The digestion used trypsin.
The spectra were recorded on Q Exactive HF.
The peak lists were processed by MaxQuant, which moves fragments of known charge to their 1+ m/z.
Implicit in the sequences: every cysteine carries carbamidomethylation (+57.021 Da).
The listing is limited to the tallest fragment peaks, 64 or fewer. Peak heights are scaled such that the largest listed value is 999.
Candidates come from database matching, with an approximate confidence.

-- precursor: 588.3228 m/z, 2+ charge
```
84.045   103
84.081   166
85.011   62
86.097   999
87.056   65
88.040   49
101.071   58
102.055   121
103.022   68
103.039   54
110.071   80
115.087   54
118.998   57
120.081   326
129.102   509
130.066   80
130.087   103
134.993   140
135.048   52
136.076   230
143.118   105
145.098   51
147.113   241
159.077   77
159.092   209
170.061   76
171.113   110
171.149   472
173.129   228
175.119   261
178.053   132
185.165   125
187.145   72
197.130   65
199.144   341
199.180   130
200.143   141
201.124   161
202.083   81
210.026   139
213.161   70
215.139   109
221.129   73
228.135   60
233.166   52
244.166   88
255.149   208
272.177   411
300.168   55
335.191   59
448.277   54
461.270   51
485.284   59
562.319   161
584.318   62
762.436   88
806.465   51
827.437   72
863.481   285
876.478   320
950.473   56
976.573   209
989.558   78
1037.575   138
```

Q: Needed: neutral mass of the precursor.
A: The neutral mass is 1174.631 Da, from (m/z − 1.00728) × 2.

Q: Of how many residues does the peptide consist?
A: The peptide is 11 residues long.

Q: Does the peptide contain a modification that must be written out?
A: No.

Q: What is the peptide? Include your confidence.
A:
1) WLNSITSGGLK 0.99

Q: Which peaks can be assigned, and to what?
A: 86.097 L/I immonium | 129.102 y1-H2O | 272.177 a2 | 876.478 y9 | 147.113 y1 | 159.092 W immonium | 84.081 K-NH3 immonium | 562.319 y6 | 130.087 y1-NH3 | 762.436 y8 | 202.083 int(SGG) | 989.558 y10 | 87.056 N immonium | 228.135 int(GGL) | 300.168 b2 | 461.270 y5

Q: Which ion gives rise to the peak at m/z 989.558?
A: For m/z 989.558, the assignment is y10: the last 10 residues (LNSITSGGLK), charge 1+.